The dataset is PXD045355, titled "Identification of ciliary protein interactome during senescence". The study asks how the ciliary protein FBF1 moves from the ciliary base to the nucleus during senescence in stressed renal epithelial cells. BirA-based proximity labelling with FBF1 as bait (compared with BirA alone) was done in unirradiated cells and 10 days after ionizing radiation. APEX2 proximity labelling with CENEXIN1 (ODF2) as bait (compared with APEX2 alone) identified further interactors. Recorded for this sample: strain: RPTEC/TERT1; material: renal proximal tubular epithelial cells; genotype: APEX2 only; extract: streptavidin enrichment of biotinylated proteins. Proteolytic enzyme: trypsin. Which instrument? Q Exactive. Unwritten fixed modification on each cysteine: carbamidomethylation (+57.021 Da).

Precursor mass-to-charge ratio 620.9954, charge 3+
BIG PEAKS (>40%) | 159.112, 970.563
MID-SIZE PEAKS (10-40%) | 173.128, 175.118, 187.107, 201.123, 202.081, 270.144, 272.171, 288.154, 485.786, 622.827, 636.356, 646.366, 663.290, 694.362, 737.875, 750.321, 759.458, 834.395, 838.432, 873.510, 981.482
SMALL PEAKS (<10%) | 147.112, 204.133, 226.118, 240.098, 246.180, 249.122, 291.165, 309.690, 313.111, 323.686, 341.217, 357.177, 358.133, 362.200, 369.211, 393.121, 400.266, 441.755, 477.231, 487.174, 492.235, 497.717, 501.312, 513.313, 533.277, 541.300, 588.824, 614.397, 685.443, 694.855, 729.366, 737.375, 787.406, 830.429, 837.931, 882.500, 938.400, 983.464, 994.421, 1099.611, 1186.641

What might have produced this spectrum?
SVTVSSNSEPSTALTKPR [99%]

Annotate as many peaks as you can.
175.118 (y(1)+) | 272.171 (y(2)+) | 400.266 (y(3)+) | 501.312 (y(4)+) | 614.397 (y(5)+) | 873.510 (y(8)+) | 970.563 (y(9)+) | 485.786 (y(9)++) | 1099.611 (y(10)+) | 1186.641 (y(11)+) | 694.362 (y(13)++) | 737.875 (y(14)++) | 787.406 (y(15)++) | 837.931 (y(16)++) | 187.107 (b(2)+) | 288.154 (b(3)+) | 541.300 (y(10)-H2O++) | 729.366 (y(14)-NH3++) | 270.144 (b(3)-H2O+) | 369.211 (b(4)-H2O+) | 159.112 (a(2)+) | 173.128 (int(VT-CO)) | 201.123 (int(VT)) | 202.081 (int(SN)) | 357.177 (int(PSTA))